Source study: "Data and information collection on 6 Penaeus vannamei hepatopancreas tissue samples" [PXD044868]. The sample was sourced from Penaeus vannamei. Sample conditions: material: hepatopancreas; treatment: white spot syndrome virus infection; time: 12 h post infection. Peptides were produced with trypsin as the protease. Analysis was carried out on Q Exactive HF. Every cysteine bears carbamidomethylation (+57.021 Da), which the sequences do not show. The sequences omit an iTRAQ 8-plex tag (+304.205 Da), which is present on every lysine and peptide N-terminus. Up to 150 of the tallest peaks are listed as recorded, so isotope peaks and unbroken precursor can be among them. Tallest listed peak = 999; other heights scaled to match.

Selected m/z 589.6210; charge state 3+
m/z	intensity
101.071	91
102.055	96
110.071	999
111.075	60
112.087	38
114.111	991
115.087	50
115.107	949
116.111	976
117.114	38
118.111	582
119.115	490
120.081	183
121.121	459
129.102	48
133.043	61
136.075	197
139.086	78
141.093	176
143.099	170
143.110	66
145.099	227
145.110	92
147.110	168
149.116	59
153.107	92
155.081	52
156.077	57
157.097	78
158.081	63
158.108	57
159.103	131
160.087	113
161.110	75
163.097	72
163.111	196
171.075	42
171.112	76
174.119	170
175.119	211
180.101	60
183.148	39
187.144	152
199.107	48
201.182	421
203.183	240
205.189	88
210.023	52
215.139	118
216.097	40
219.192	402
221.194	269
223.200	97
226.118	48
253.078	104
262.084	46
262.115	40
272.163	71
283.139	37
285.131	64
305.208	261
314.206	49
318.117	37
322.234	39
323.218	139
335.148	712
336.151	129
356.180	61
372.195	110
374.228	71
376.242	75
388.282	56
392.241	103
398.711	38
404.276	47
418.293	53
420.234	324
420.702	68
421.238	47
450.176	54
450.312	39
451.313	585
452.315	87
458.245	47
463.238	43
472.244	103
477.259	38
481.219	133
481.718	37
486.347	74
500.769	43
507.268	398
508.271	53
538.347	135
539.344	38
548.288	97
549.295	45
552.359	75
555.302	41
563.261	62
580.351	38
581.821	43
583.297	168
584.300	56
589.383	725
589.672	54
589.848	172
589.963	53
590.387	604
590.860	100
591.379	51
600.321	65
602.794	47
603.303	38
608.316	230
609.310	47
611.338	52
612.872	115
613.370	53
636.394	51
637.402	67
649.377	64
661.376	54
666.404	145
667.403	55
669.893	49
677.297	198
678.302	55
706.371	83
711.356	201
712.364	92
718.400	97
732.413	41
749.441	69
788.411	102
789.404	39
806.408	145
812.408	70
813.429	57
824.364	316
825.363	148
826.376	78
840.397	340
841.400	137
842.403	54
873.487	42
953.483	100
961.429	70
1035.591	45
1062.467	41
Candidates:
- SN(deam)TPTHFNIDCR, very high
Monoisotopic mass: 1765.8360 Da
Precursor mass error: +2.9 ppm
Share of listed intensity explained: 42%
Backbone bonds with an ion: 11 of 11
Measured neutral mass: 1765.841 Da
Order taken from the database: none
Matched peaks: 110.071 Imm-H, 111.075 Imm-H isotope, 112.087 Imm-R-NH3, 114.111 reporter, 115.107 reporter, 116.111 reporter, 117.114 reporter, 118.111 reporter, 119.115 reporter, 121.121 reporter, 133.043 Imm-C(cam), 175.119 y1, 318.117 y2-NH3, 335.148 y2, 336.151 y2 isotope, 392.241 b1, 450.176 y3, 463.238 b6-H2O 2+, 472.244 b6 2+, 481.219 y7 2+, 481.718 y7 2+ isotope, 507.268 b2, 508.271 b2 isotope, 563.261 y4, 602.794 b8 2+, 608.316 b3, 677.297 y5, 678.302 y5 isotope, 788.411 b5-H2O, 789.404 b5-NH3, 806.408 b5, 824.364 y6, 825.363 y6 isotope, 961.429 y7, 1062.467 y8